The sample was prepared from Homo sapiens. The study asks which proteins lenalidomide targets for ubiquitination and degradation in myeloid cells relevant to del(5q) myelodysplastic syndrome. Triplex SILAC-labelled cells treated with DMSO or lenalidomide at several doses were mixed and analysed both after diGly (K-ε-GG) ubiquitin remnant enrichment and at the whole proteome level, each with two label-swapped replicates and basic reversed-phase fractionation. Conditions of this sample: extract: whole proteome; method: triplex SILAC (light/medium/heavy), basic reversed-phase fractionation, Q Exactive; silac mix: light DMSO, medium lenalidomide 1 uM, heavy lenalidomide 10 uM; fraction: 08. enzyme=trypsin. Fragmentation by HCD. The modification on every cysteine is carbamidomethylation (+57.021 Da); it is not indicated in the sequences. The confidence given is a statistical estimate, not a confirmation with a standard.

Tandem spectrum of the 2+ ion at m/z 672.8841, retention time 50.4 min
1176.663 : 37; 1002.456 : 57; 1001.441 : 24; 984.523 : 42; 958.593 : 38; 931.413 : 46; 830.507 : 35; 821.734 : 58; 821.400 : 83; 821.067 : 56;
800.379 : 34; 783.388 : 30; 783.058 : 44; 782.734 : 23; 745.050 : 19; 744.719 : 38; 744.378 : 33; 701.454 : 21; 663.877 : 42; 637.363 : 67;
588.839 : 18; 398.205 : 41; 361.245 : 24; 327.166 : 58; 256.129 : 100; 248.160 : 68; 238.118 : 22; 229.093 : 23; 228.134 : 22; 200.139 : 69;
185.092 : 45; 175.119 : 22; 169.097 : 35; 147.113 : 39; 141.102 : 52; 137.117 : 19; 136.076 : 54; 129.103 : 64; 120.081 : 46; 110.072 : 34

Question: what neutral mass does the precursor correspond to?
The calculation (m/z − 1.00728) × 2 returns 1343.754 Da.

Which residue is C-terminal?
Lysine (K).

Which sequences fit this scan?
* APSMKELQVLTK	high

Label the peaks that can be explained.
- y1-H2O+, 129.103
- a2+, 141.102
- y1+, 147.113
- b2+, 169.097
- a3+, 228.134
- b3-H2O+, 238.118
- y2+, 248.160
- b3+, 256.129
- y3+, 361.245
- y10++, 588.839
- y11++, 637.363
- precursor-H2O++, 663.877
- y6+, 701.454
- y7+, 830.507
- y8+, 958.593
- b9+, 984.523
- y10+, 1176.663

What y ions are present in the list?
y1, y2, y3, y6, y7, y8, y10 and y11.

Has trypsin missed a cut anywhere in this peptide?
Missed cleavage count: 1; located after K5.